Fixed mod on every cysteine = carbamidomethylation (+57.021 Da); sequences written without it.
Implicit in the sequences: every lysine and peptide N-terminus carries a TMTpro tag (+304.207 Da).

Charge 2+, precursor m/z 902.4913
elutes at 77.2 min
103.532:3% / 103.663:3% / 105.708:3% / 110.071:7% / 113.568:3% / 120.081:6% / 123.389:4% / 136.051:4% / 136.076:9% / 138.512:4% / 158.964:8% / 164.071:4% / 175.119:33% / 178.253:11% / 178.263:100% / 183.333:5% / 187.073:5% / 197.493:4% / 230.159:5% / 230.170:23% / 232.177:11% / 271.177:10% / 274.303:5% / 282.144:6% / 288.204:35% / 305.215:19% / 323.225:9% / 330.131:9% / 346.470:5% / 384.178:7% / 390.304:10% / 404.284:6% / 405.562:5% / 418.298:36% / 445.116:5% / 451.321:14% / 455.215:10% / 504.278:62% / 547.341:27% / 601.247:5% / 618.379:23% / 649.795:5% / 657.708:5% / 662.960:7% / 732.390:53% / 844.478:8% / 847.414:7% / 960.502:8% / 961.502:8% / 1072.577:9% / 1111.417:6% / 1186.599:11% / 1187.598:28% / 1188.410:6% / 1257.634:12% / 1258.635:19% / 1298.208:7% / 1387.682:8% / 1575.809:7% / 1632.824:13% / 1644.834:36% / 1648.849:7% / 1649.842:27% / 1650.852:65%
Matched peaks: 175.119 (y1 +R); 288.204 (y2 +L); 504.278 (y4 +SE); 732.390 (y6 +LD); 847.414 (y7 +D); 960.502 (y8 +L); 1186.599 (y10 +PE); 1257.634 (y11 +A); 418.298 (b1 +L); 547.341 (b2 +E); 618.379 (b3 +A); 844.478 (b5 +PE); 1072.577 (b7 +LD); 271.177 (y2-NH3); 390.304 (a1); 455.215 (internal-PELD); 305.215 (tag ion); 961.502 (y8 M+1)
Ranking:
- LEAPELDLDSELR (confident)
Formula: C72[13C]7H131N17[15N]2O28 | Calculated mass: 1802.9586 Da | Explained intensity: 41% | Taxon: Mus musculus | Neutral mass: 1802.968 Da | Stretches of unproven order: P4-E5, L8-D9, S10-E11

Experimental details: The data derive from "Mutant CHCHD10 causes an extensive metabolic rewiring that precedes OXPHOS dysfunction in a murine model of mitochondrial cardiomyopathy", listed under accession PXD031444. Taxon: Mus musculus. Experimental condition: material: heart. The digesting enzyme was trypsin. The instrument in this experiment was Orbitrap Fusion Lumos; ions were fragmented by HCD.